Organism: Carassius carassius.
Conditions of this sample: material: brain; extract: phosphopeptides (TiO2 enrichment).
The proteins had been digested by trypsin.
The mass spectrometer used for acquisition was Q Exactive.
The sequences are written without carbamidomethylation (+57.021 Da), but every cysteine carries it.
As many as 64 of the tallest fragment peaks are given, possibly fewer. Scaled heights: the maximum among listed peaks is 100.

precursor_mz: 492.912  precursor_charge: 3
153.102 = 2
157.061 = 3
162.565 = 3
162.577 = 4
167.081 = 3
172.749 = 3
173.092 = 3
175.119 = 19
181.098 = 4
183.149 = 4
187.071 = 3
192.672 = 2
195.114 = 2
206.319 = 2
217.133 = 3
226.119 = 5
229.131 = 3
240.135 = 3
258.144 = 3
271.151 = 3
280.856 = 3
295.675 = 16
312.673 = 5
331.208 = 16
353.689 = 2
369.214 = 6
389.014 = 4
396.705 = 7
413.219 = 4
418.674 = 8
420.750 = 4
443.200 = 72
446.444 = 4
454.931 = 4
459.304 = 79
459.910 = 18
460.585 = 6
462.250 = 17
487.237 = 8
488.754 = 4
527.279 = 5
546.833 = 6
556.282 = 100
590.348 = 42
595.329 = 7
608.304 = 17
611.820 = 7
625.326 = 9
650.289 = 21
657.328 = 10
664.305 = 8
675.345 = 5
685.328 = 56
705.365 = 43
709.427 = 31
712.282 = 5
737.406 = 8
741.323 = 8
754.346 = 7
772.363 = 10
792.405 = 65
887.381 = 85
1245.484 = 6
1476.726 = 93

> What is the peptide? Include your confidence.
NRGDLESDMGVRK
Posterior probability: 99%

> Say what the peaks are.
459.304 (y(4)+), 590.348 (y(5)+), 295.675 (y(5)++), 705.365 (y(6)+), 792.405 (y(7)+), 396.705 (y(7)++), 271.151 (b(2)+), 443.200 (b(4)+), 556.282 (b(5)+), 685.328 (b(6)+), 772.363 (b(7)+), 887.381 (b(8)+), 754.346 (b(7)-H2O+), 657.328 (a(6)+), 487.237 (parent-NH3+++), 1476.726 (parent+)

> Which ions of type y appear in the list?
y4, y5, y6 and y7.